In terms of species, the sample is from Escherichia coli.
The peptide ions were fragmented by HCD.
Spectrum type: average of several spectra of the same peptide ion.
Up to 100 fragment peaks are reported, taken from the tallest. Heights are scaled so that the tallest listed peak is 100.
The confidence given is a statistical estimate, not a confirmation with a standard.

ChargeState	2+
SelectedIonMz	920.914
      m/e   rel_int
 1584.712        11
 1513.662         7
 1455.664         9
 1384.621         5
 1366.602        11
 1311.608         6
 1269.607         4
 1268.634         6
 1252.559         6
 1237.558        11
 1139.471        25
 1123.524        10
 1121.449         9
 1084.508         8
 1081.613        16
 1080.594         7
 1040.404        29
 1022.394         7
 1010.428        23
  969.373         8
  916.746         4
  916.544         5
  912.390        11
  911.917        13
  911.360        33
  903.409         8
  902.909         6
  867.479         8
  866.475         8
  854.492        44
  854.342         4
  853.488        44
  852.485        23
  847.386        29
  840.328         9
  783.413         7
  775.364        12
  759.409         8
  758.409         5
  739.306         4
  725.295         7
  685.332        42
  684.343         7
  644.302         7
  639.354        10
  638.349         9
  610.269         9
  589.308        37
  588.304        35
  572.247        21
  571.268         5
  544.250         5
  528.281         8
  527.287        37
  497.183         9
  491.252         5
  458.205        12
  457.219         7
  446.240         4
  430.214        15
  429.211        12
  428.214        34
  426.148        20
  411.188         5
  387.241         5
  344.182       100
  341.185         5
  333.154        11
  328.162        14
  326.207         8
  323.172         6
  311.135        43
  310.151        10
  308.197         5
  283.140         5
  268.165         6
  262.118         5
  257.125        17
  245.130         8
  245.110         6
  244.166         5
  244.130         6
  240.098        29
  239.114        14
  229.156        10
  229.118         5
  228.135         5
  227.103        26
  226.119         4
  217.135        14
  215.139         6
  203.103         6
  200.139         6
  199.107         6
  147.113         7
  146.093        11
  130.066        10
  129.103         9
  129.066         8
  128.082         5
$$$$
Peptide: QQAFNLVADDLAC[Glutathione]K
P(correct): 99%
Calculated monoisotopic mass: 1839.8131 Da
Explained intensity: 32%
Peak labels: 129.103 (y1-H2O); 147.113 (y1); 239.114 (b2-H2O); 240.098 (b2-NH3); 257.125 (b2); 310.151 (b3-H2O); 311.135 (b3-NH3); 328.162 (b3); 333.154 (int. AFN); 446.240 (int. AFNL); 457.219 (b4-H2O); 458.205 (b4-NH3); 571.268 (b5-H2O); 572.247 (b5-NH3); 684.343 (b6-H2O); 685.332 (b6-NH3); 739.306 (y4); 783.413 (b7-H2O); 854.342 (y5); 911.917 (precursor-H2O^2); 912.390 (precursor-NH3^2); 969.373 (y6); 1022.394 (y7-H2O); 1040.404 (y7); 1084.508 (b10-H2O); 1121.449 (y8-H2O); 1139.471 (y8); 1252.559 (y9); 1268.634 (b12-H2O); 1269.607 (b12-NH3); 1366.602 (y10); 1513.662 (y11); 1584.712 (y12)